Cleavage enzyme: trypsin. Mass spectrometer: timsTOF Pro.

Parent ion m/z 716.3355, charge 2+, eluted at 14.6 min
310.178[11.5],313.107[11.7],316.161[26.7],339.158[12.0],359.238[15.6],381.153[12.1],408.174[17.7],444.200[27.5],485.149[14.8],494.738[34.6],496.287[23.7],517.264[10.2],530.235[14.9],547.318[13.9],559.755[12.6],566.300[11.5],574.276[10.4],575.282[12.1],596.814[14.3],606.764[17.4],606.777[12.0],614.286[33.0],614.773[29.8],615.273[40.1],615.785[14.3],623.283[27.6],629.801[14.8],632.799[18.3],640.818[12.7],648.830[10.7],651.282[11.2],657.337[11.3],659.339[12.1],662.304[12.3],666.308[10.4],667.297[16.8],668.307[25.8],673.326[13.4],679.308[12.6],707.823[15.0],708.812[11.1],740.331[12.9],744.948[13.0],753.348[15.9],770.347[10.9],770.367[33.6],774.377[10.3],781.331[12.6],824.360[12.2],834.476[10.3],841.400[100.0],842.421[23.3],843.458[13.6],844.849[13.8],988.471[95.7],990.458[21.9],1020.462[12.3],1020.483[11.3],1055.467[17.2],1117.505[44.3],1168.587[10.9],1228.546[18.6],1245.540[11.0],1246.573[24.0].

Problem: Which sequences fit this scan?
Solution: SVQEFANC[Carbamidomethyl]HLAR
Confidence: almost certain, 99%

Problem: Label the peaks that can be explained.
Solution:
| m/z | ion |
|---|---|
| 359.24 | y3 |
| 496.29 | y4 |
| 770.37 | y6 |
| 841.40 | y7 |
| 988.47 | y8 |
| 494.74 | y8++ |
| 1117.51 | y9 |
| 623.28 | y10++ |
| 444.20 | b4 |
| 662.30 | b6 |
| 753.35 | y6-NH3 |
| 824.36 | y7-NH3 |
| 1228.55 | y10-NH3 |
| 614.29 | y10-H2O++ |
| 614.77 | y10-NH3++ |
| 707.82 | prec-NH3++ |
| 615.27 | y10-NH3++ iso1 |

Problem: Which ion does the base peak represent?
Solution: Peak at m/z 841.400, assigned y7: the last 7 residues (ANCHLAR), charge 1+.

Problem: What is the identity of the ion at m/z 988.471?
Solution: What appears at m/z 988.471 is y8, namely the last 8 residues (FANCHLAR), charge 1+.